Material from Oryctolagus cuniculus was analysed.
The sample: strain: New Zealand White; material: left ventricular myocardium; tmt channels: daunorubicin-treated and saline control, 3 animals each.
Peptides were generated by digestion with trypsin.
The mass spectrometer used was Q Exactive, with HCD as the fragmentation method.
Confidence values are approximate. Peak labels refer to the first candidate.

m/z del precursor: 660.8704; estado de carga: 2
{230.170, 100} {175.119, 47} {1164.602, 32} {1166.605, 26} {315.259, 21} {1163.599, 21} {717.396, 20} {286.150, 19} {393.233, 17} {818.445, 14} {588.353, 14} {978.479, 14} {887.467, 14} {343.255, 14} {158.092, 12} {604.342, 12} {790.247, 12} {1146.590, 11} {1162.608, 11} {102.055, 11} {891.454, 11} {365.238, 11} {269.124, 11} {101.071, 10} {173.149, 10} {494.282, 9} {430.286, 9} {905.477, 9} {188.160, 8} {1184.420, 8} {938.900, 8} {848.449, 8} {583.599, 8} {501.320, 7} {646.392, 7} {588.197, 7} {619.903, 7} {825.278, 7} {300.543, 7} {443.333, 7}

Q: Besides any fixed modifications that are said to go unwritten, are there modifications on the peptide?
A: Yes. Present: a TMT 6/10/11-plex tag on the N-terminus.

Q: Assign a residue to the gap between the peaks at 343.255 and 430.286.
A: Between the peaks lies a gap of 87.031, matching serine (S), for which the residue mass is 87.032.

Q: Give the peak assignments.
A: 230.170 is intact tag; 175.119 is y1; 315.259 is a1; 717.396 is b5; 286.150 is y2-NH3; 818.445 is b6; 588.353 is b4; 978.479 is y9; 887.467 is b7-H2O; 343.255 is b1; 158.092 is y1-NH3; 604.342 is y5; 102.055 is immonium E; 891.454 is y8; 101.071 is immonium Q; 430.286 is b2; 905.477 is b7; 501.320 is b3

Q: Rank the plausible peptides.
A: (+229.16)-LSASETSLQR - 0.99

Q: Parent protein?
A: Early endosome antigen 1 (EEA1, G1SWY6), residues 352 to 361.

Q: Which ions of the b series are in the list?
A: b1, b2, b3, b4, b5, b6 and b7.